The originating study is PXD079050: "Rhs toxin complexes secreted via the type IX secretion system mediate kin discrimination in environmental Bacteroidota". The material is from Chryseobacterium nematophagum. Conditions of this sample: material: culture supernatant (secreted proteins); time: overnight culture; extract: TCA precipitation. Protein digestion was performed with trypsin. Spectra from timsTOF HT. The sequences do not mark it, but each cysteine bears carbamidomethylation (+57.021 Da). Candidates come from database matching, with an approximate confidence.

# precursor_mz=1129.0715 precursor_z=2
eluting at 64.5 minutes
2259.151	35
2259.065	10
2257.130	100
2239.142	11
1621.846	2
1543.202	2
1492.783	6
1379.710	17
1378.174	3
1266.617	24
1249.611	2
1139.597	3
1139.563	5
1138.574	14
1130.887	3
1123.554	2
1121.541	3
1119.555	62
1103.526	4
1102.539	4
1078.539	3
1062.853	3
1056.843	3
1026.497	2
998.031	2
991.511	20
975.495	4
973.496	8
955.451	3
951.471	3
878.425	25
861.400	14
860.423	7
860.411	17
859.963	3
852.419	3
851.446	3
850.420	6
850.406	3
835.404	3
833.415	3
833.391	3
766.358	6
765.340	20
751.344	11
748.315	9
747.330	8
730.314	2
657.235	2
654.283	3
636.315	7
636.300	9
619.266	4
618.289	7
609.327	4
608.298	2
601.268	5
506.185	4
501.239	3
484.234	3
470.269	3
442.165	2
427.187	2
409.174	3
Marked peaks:
* 409.174 = b4
* 506.185 = b5-NH3
* 618.289 = b6-H2O
* 619.266 = b6-NH3
* 636.300 = b6
* 636.315 = y5
* 747.330 = b7-H2O
* 748.315 = b7-NH3
* 751.344 = y6
* 765.340 = b7
* 833.391 = y7-NH3
* 850.420 = y7
* 860.411 = b8-H2O
* 861.400 = b8-NH3
* 878.425 = b8
* 951.471 = y8
* 973.496 = b9-H2O
* 991.511 = b9
* 1078.539 = y19(2+)
* 1102.539 = y10-NH3
* 1119.555 = y10
* 1121.541 = b10-NH3
* 1138.574 = b10
* 1249.611 = y11-NH3
* 1266.617 = y11
* 1379.710 = y12
* 1492.783 = y13
* 1621.846 = y14
* 2257.130 = p
Possible sequences:
- TYGSNLEIIFPATVDMNMLK 0.99
Mods: none
Formula: C101H161N23O31S2
Theoretical neutral mass: 2256.1170 Da
Error: +5.1 ppm
Matched intensity: 73%
Cleavages seen: 11 of 19
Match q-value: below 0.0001
Protein: Uncharacterized protein (D1632_17320, A0A3M7L5R2)
Location: 24-43